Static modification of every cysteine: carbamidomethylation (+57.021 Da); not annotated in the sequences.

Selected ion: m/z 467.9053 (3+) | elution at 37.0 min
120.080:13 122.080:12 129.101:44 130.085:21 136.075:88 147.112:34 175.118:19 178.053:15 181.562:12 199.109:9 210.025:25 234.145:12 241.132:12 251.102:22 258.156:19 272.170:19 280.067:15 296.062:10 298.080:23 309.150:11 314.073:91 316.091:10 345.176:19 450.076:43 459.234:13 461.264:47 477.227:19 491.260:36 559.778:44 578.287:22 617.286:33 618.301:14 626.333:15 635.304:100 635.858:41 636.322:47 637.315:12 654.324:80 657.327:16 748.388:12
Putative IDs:
1. KAFSGYLGTDQSK	99%
Mods: none
Monoisotopic mass: 1400.6936 Da
Precursor mass error: +0.3 ppm
Intensity explained: 54%
Backbone bonds with an ion: 8 of 12
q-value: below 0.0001
Species: Homo sapiens
Observed mass: 1400.694 Da
Peak assignments:
y1 147.112
y2 234.145
y4 477.227
y5 578.287
y6 635.304
y7 748.388
y12^2 637.315
b5 491.260
b6 654.324
y1-18 129.101
y1-17 130.085
y3-17 345.176
y6-18 617.286
y6-18^2 309.150
b6-18 636.322
a6 626.333
imm. F 120.080
imm. Y 136.075

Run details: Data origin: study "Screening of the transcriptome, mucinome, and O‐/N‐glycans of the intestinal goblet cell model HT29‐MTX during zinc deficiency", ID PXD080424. The sample material stems from Homo sapiens. Digestion was done with trypsin. Fragment spectra were generated by HCD and measured on Orbitrap Eclipse.